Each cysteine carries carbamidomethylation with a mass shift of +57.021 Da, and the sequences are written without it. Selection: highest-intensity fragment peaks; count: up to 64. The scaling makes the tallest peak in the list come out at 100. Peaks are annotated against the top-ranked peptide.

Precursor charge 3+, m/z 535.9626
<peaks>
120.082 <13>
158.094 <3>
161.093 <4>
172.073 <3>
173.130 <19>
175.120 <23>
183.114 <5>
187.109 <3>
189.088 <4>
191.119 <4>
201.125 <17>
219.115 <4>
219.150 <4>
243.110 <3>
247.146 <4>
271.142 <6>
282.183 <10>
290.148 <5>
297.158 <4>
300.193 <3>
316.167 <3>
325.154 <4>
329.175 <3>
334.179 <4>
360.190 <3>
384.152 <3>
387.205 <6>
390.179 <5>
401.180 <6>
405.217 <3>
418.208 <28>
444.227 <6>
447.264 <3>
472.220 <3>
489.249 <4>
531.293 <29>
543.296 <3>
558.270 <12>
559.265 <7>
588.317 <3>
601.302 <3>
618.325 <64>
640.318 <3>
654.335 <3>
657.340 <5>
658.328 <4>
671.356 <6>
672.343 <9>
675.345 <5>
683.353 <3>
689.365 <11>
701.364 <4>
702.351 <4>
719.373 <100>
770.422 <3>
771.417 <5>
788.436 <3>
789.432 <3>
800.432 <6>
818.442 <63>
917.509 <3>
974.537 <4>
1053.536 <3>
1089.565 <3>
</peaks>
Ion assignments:
| m/z | ion |
|---|---|
| 175.120 | y(1) |
| 290.148 | y(2) |
| 418.208 | y(3) |
| 531.293 | y(4) |
| 618.325 | y(5) |
| 719.373 | y(6) |
| 360.190 | y(6)²⁺ |
| 818.442 | y(7) |
| 917.509 | y(8) |
| 974.537 | y(9) |
| 201.125 | b(2) |
| 300.193 | b(3) |
| 447.264 | b(4) |
| 689.365 | b(7) |
| 788.436 | b(8) |
| 158.094 | y(1)-NH3 |
| 401.180 | y(3)-NH3 |
| 601.302 | y(5)-NH3 |
| 701.364 | y(6)-H2O |
| 702.351 | y(6)-NH3 |
| 800.432 | y(7)-H2O |
| 183.114 | b(2)-H2O |
| 282.183 | b(3)-H2O |
| 671.356 | b(7)-H2O |
| 672.343 | b(7)-NH3 |
| 770.422 | b(8)-H2O |
| 173.130 | a(2) |
| 161.093 | internal-TS-CO |
| 172.073 | internal-NG |
| 187.109 | internal-SV |
| 189.088 | internal-TS |
| 191.119 | internal-FA-CO |
| 219.115 | internal-FA |
| 219.150 | internal-VF-CO |
| 243.110 | internal-ANG |
| 247.146 | internal-VF |
| 271.142 | internal-NGV |
| 316.167 | internal-SVF-H2O |
| 334.179 | internal-SVF |
| 390.179 | internal-FANG |
| 405.217 | internal-SVFA |
| 120.082 | immonium F |
Sequence: LSVFANGVVTSIQDR - high
Modified residues: none
Elemental formula: C70H116N20O23
Calculated monoisotopic mass: 1604.8522 Da
Precursor error: +8.6 ppm
Explained intensity: 85%
Backbone bonds with an ion: 12 of 14
Protein's organism: Homo sapiens
Order not shown by the fragments: L1-S2, A5-N6

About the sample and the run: Species sampled: Homo sapiens. Cleaved with trypsin. Peptides were fragmented with HCD.